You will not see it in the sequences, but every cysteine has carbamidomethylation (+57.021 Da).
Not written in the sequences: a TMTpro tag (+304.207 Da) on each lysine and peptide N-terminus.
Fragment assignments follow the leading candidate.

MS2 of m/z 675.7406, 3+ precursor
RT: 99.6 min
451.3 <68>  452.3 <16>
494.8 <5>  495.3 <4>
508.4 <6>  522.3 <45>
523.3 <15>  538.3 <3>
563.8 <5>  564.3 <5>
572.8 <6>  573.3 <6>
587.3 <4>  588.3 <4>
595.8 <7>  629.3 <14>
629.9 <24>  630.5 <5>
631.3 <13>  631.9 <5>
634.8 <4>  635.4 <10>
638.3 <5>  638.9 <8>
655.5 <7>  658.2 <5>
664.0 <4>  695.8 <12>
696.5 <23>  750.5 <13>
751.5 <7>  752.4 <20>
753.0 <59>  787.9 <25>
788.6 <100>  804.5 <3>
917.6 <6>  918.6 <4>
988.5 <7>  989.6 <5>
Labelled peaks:
451.3,y1+
522.3,y2+
787.9,b13++
752.4,b12++
452.3,y1+ M+1
523.3,y2+ M+1
629.3,b10-H2O++
750.5,y4+
695.8,b11++
635.4,y3+
751.5,y4+ M+1
988.5,b7+
917.6,b6+
638.3,b10++
494.8,b7++
989.6,b7+ M+1
588.3,b3+
918.6,b6+ M+1
538.3,b8++
Candidate: LGLSEIASSLDLAK [0.99]
Modified residues: only the fixed ones
Molecular formula: C78[13C]14H159N17[15N]4O28
Theoretical neutral mass: 2024.2015 Da
Matched intensity: 48%
Bonds covered: 8 of 13
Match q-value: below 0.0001
Taxon: Streptomyces formicae
Neutral mass: 2024.200 Da
Order taken from the database: L1-L3, S4-I6, S9-L10

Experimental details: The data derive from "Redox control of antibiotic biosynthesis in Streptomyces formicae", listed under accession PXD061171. Sample source (organism): Streptomyces formicae. Recorded for this sample: material: whole-cell biomass; medium: SFM agar; time: 5 days growth. enzyme=trypsin. The instrument in this experiment was Orbitrap Eclipse; ions were fragmented by CID. Low-resolution MS/MS; allow 0.5 m/z on fragment masses.